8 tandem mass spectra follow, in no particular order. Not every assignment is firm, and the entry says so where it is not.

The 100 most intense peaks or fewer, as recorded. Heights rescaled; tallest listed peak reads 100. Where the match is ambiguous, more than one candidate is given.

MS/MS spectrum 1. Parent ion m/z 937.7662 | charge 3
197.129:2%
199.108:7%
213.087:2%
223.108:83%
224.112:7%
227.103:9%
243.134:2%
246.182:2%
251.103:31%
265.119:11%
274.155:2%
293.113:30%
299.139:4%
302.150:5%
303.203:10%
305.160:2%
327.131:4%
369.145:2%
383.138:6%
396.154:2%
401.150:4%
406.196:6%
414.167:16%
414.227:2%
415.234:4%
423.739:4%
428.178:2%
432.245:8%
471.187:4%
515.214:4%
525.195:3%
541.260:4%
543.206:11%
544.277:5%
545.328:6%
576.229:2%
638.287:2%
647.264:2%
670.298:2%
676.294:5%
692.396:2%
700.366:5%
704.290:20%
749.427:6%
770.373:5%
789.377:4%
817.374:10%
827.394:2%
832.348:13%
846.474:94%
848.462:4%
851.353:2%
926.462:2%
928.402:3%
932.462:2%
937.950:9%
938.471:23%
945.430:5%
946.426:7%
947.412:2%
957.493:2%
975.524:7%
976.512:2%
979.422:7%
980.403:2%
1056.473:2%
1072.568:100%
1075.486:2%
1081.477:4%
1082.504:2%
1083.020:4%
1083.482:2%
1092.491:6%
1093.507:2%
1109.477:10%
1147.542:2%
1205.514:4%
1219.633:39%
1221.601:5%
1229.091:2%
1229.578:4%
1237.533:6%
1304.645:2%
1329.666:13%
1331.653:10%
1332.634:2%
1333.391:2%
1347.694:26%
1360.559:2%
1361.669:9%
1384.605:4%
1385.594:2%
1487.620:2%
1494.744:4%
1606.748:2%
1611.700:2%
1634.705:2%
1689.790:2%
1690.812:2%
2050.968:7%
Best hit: unidentified

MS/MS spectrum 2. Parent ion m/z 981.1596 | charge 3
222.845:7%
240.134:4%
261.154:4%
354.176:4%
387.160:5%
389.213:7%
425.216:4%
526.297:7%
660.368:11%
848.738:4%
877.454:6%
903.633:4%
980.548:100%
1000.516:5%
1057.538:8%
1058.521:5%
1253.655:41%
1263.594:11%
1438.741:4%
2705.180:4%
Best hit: TGGGNPPGLAQQGGAPAAGGAPVGPGWATVGAGGK isolated at M+1
Chance of being right: 90%
Alternatives: -
Fragment annotation: 240.13: APA internal | 261.15: y3 | 354.18: PAAGG internal | 387.16: b5 | 389.21: y5 | 425.22: PAAGGA internal | 660.37: y8 | 1000.52: y11 | 1057.54: y12 | 1253.66: y14 | 1263.59: b15 | 1438.74: y17

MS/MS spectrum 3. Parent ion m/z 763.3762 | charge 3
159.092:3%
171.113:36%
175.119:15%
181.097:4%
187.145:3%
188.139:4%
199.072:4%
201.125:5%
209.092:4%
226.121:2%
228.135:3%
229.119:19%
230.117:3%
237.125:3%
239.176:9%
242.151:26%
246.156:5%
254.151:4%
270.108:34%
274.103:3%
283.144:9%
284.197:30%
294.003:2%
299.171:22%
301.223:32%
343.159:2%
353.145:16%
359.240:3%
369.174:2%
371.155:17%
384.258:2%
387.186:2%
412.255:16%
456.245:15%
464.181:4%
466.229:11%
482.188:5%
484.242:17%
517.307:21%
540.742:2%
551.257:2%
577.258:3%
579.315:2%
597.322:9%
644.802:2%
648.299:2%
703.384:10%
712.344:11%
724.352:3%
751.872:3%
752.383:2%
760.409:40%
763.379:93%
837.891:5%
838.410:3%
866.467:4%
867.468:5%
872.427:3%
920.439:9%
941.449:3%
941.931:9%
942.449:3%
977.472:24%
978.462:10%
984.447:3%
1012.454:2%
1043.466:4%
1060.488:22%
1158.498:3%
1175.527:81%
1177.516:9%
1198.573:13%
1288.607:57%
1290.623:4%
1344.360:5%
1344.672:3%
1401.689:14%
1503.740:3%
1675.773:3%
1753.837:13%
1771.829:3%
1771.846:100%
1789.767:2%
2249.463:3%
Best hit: IGLQPGDTLLDM[Carbamidomethyl]GC[Carbamidomethyl]GWGTLAR
Chance of being right: 55%
Alternatives: IGLQPGDTLLD[Carbamidomethyl]MGC[Carbamidomethyl]GWGTLAR 5%; IGLQPGD[Carbamidomethyl]TLLDMGC[Carbamidomethyl]GWGTLAR 5%
Positional isomers that this scan does not fully resolve.
Fragment annotation (best match): 159.09: immonium W | 171.11: b2 | 175.12: y1 | 246.16: y2 | 270.11: PGD internal | 274.10: GDT internal | 284.20: b3 | 299.17: GLQ internal | 359.24: y3 | 371.16: PGDT internal | 384.26: a4 | 387.19: GDTL internal | 412.26: b4 | 484.24: PGDTL internal | 517.31: y5 | 597.32: PGDTLL internal | 703.38: y6 | 760.41: y7 | 763.38: precursor^3+ | 920.44: y8 | 1771.83: b16

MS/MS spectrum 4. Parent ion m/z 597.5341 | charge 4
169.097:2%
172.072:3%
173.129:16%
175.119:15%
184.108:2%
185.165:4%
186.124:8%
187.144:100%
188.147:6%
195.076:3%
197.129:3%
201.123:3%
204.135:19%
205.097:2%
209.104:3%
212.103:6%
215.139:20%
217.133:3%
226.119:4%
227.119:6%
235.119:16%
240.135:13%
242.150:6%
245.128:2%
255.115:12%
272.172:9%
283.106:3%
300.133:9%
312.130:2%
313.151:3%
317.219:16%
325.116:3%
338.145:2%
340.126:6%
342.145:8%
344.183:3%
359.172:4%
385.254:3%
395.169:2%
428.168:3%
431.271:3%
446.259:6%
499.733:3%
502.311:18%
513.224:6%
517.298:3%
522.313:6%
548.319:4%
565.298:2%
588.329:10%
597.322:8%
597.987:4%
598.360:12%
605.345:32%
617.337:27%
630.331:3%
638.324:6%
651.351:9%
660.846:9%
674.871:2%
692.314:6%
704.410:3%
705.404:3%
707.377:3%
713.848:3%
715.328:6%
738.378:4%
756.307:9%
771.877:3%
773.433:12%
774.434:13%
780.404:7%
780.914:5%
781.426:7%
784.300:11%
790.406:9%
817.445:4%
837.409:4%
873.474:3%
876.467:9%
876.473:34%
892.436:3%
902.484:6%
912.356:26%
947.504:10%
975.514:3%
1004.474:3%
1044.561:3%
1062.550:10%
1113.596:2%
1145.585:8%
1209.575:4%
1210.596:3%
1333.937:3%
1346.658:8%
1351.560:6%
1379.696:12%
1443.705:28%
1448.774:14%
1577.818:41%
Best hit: YN[Ammonia-loss]DRDHAGLADGTAAPQEHLPR
Chance of being right: 35%
Alternatives: -
Fragment annotation: 175.12: y1 | 272.17: y2 | 385.25: y3 | 428.17: b7^2+ | 513.22: b9^2+ | 522.31: y4 | 651.35: y5 | 738.38: y14^2+ | 756.31: a6 | 784.30: b6 | 876.47: y7 | 912.36: b8 | 947.50: y8 | 1351.56: b13-H2O

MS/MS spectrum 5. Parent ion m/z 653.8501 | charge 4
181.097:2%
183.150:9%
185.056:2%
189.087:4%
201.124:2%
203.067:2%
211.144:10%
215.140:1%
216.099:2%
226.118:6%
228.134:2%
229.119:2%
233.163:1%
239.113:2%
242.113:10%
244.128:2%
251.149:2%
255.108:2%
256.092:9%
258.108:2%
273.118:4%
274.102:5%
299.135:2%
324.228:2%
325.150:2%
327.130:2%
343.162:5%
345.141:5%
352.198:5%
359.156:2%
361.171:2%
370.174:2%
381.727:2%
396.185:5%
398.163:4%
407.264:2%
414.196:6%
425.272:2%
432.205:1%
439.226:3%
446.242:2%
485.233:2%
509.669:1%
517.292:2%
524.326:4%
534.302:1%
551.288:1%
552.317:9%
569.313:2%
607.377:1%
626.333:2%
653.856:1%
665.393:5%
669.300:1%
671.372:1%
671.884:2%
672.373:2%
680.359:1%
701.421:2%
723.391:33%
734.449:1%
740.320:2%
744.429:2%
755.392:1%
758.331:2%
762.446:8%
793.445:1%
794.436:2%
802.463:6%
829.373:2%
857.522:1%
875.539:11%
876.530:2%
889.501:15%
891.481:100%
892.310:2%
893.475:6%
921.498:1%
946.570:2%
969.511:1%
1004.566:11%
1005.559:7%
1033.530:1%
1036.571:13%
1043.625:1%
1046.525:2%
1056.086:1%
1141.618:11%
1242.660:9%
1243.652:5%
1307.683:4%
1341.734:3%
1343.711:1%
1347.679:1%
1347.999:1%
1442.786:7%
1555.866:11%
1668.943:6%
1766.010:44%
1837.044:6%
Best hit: STATAADSAAPLITVTHLPAPGSGHIR
Chance of being right: 99%
Alternatives: -
Fragment annotation: 183.15: PL-CO internal | 185.06: DS-H2O internal | 189.09: b2 | 201.12: TV internal | 203.07: DS internal | 211.14: PL internal | 215.14: IT internal | 226.12: APG internal | 239.11: TH internal | 242.11: b3-H2O | 244.13: ATA internal | 251.15: HL internal | 256.09: ADS-H2O internal | 258.11: AAD internal | 274.10: ADS internal | 299.14: PGSG internal | 324.23: PLI internal | 343.16: b4-H2O | 345.14: AADS internal | 352.20: THL internal | 359.16: TAAD internal | 361.17: b4 | 414.20: b5-H2O | 425.27: PLIT internal | 432.21: b5 | 446.24: y9^2+ | 485.23: b6-H2O | 569.31: y5 | 626.33: y6 | 671.37: y13^2+ | 723.39: y7 | 758.33: b9-H2O | 794.44: y8 | 829.37: b10-H2O | 891.48: y9 | 1004.57: y10 | 1141.62: y11 | 1242.66: y12 | 1341.73: y13 | 1442.79: y14 | 1555.87: y15 | 1668.94: y16 | 1766.01: y17 | 1837.04: y18

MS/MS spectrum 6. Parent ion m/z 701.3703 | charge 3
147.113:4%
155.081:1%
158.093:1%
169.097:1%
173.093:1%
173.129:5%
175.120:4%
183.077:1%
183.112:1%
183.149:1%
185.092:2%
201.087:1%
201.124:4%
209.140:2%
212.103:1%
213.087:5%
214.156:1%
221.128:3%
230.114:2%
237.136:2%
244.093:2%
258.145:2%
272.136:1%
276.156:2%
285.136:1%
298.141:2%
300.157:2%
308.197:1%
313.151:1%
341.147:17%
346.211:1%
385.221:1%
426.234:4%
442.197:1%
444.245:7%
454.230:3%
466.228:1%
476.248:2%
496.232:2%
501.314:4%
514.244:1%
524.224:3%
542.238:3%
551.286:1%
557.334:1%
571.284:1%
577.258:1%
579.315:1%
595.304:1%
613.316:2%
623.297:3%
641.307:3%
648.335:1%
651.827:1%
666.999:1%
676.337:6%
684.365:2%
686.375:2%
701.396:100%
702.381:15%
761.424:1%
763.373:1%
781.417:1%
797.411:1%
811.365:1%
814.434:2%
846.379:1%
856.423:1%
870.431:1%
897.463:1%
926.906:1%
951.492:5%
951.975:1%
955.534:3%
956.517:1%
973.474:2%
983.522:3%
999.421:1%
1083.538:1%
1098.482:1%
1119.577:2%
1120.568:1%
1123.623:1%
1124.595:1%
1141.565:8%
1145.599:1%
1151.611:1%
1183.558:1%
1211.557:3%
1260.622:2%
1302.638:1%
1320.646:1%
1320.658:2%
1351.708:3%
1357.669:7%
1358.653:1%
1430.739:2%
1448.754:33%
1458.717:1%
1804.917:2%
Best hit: unidentified

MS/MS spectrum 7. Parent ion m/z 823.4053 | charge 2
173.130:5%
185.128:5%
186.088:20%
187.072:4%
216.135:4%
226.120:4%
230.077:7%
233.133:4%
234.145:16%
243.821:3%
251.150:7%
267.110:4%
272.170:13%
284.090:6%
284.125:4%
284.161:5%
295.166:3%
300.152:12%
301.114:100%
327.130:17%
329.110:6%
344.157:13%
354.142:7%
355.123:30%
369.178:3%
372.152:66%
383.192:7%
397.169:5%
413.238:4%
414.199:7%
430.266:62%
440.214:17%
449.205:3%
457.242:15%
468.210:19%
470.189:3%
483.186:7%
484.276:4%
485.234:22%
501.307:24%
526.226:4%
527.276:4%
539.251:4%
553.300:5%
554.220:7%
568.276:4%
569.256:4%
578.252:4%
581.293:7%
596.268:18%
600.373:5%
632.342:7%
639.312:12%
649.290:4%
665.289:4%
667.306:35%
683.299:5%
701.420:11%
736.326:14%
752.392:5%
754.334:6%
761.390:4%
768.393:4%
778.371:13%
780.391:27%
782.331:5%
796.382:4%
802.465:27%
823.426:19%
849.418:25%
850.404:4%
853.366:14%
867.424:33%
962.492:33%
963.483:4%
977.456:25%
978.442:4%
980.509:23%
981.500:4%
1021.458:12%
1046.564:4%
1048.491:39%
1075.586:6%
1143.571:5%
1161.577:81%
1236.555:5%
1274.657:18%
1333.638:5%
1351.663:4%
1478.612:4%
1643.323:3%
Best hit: ANDAILASEEHLSIY
Chance of being right: 99%
Alternatives: -
Fragment annotation: 185.13: AI internal | 186.09: b2 | 187.07: DA internal | 230.08: ND internal | 251.15: HL internal | 267.11: EH internal | 284.09: b3-NH3 | 295.17: y2 | 301.11: b3 | 344.16: a4 | 354.14: b4-H2O | 355.12: b4-NH3 | 372.15: b4 | 413.24: DAIL internal | 414.20: NDAI internal | 457.24: a5 | 468.21: b5-NH3 | 483.19: SEEH internal | 485.23: b5 | 581.29: y10^2+ | 632.34: y5 | 761.39: y6 | 867.42: b9-H2O | 977.46: y8 | 1048.49: y9 | 1143.57: y10-H2O | 1161.58: y10 | 1274.66: y11 | 1333.64: b13-H2O | 1351.66: b13

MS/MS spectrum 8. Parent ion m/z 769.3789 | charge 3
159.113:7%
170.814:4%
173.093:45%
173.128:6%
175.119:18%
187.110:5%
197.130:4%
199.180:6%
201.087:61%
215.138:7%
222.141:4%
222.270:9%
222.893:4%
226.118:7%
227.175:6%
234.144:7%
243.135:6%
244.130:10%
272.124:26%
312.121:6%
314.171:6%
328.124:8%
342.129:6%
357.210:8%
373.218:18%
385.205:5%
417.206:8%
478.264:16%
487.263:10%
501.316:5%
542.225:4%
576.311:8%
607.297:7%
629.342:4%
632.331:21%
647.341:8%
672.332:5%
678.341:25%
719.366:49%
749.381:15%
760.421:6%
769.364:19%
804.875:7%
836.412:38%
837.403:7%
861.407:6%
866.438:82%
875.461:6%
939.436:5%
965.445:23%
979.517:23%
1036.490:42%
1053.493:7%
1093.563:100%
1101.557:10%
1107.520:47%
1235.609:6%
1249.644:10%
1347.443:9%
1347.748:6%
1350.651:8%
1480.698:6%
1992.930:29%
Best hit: AEINGVIEEDKAAESAAETTTR isolated at M+1
Chance of being right: 90%
Alternatives: AEIN[Deamidated]GVIEEDKAAESAAETTTR 10%
A deamidated peptide is hard to tell from a heavier isotope of the unmodified one.
Fragment annotation (best match): 173.09: a2 | 175.12: y1 | 201.09: b2 | 272.12: AAE internal | 314.17: b3 | 478.26: y4 | 607.30: y5 | 678.34: y6 | 749.38: y7 | 804.88: y15^2+ | 836.41: y8 | 861.41: y16^2+ | 965.45: y9 | 1036.49: y10 | 1107.52: y11 | 1235.61: y12 | 1350.65: y13

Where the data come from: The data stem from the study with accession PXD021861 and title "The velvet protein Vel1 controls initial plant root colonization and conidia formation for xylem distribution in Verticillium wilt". Species: Verticillium dahliae JR2. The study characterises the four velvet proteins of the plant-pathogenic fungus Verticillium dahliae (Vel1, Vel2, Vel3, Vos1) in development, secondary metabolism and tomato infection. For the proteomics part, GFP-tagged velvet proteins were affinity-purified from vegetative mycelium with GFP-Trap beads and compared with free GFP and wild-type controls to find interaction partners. Digest: trypsin. Acquisition was done on Q Exactive HF. These are deconvoluted peaks, so an ion of higher charge, the precursor included, can appear at its 1+ m/z.